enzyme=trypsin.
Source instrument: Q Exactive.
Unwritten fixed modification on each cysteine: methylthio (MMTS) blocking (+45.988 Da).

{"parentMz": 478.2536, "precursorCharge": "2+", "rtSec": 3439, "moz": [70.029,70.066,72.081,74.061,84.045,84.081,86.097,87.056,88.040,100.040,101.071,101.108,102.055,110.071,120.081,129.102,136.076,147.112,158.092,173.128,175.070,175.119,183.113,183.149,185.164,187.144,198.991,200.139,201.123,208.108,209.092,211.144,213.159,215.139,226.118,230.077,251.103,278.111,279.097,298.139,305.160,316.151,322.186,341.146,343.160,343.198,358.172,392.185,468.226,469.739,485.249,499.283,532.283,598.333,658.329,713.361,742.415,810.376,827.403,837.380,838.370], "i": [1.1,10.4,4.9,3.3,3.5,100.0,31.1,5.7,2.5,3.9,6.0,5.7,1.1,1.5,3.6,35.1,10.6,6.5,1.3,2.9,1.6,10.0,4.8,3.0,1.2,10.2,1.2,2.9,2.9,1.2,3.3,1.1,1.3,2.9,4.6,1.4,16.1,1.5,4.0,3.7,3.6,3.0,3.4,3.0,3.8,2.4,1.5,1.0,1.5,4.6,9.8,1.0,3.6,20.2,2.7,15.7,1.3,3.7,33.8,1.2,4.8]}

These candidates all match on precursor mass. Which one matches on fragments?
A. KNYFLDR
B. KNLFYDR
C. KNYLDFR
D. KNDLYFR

Answer: D

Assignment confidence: 0.99
Peak assignments: [(84.08, "Imm-K-17"), (86.10, "Imm-L/I"), (87.06, "Imm-N"), (88.04, "Imm-D"), (101.11, "a1"), (120.08, "Imm-F"), (136.08, "Imm-Y"), (158.09, "y1-17"), (175.12, "y1"), (226.12, "b2-17"), (305.16, "y2-17"), (322.19, "y2"), (341.15, "b3-17"), (343.16, "int NDL"), (358.17, "b3"), (468.23, "y3-17"), (469.74, "precursor-17^2"), (485.25, "y3"), (598.33, "y4"), (713.36, "y5"), (810.38, "y6-17"), (827.40, "y6")]